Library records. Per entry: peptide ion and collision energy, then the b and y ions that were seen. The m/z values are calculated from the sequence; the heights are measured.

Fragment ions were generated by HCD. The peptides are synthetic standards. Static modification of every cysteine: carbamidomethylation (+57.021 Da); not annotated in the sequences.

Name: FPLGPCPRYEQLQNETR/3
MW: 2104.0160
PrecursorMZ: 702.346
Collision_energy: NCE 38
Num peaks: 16
175.119 20 y1
245.128 16 b2
276.167 30 y2
405.209 2 y3
415.234 5 b4
519.252 6 y4
647.311 7 y5
760.395 8 y6
797.376 5 y12++
845.902 27 y13++
874.413 100 y14++
888.453 10 y7
930.955 67 y15++
979.481 12 y16++
1017.496 5 y8
1180.559 8 y9

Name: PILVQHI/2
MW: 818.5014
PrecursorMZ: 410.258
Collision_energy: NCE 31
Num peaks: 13
132.102 5 y1
211.144 23 b2
269.161 100 y2
305.190 1 y5++
324.228 10 b3
344.711 1 b6++
397.219 9 y3
423.297 4 b4
496.288 16 y4
551.355 3 b5
609.372 27 y5
688.414 1 b6
722.456 11 y6

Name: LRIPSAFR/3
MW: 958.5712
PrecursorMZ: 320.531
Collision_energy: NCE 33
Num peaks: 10
175.119 42 y1
270.192 100 b2
289.158 3 y5++
322.187 32 y2
383.277 48 b3
393.224 40 y3
423.751 3 y7++
480.257 42 y4
567.361 3 b5
577.309 5 y5

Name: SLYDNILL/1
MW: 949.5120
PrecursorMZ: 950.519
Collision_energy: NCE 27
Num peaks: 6
201.123 10 b2
364.187 8 b3
479.214 16 b4
593.257 42 b5
706.341 100 b6
819.425 13 b7

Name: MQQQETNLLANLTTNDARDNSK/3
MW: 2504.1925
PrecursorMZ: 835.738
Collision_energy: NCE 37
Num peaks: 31
147.113 13 y1
232.111 4 y4++
234.145 10 y2
260.106 75 b2
348.188 9 y3
388.165 25 b3
463.215 11 y4
510.739 7 y9++
516.224 5 b4
561.263 12 y10++
617.805 4 y11++
619.316 12 y5
645.266 4 b5
674.826 8 y12++
690.353 100 y6
710.345 12 y13++
766.887 9 y14++
805.380 17 y7
860.357 9 b7
880.450 5 y16++
919.423 27 y8
973.441 13 b8
995.495 4 y18++
1020.470 56 y9
1121.518 95 y10
1123.554 6 y20++
1234.602 31 y11
1348.645 49 y12
1419.682 65 y13
1532.766 29 y14
1645.850 6 y15

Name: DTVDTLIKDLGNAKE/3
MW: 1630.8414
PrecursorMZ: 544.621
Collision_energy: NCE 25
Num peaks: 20
148.060 2 y1
217.082 27 b2
276.155 3 y2
316.150 2 b3
347.193 1 y3
431.177 1 b4
437.735 4 y8++
461.235 1 y4
494.277 5 y9++
518.257 10 y5
550.819 6 y10++
601.343 17 y11++
631.341 3 y6
658.856 67 y12++
708.391 100 y13++
746.368 4 y7
758.914 2 y14++
874.463 3 y8
987.547 1 y9
1001.515 2 b9

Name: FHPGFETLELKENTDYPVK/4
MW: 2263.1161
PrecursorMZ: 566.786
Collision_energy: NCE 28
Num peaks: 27
147.113 22 y1
285.135 49 b2
343.234 24 y3
358.164 11 b6++
408.687 16 b7++
439.209 4 b4
483.593 6 y12+++
506.297 35 y4
517.275 7 y13+++
547.280 28 y9++
560.289 9 y14+++
586.277 19 b5
603.822 58 y10++
621.324 12 y5
650.340 6 b11++
660.670 12 y17+++
668.343 100 y11++
714.862 4 b12++
715.320 30 b6
722.372 8 y6
724.885 59 y12++
775.409 43 y13++
816.367 34 b7
879.920 5 b15++
929.452 6 b8
965.457 21 y8
1093.552 8 y9

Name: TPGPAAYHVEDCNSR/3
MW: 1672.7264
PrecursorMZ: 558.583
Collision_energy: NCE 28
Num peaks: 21
199.108 17 b2
256.129 6 b3
398.193 16 b8++
440.185 2 y7++
447.727 4 b9++
508.714 11 y8++
512.248 3 b10++
536.225 11 y4
590.246 7 y9++
625.765 11 y10++
651.252 12 y5
658.320 6 b7
661.283 26 y11++
709.810 46 y12++
738.320 100 y13++
780.294 35 y6
786.847 15 y14++
795.378 5 b8
879.362 24 y7
1016.421 11 y8
1179.485 4 y9

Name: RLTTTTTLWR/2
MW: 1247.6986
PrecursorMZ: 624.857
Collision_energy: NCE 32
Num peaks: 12
175.119 100 y1
361.198 8 y2
575.330 8 y4
674.383 12 b6
676.378 8 y5
775.431 38 b7
777.425 15 y6
878.473 15 y7
888.515 96 b8
979.521 46 y8
1074.594 54 b9
1092.605 50 y9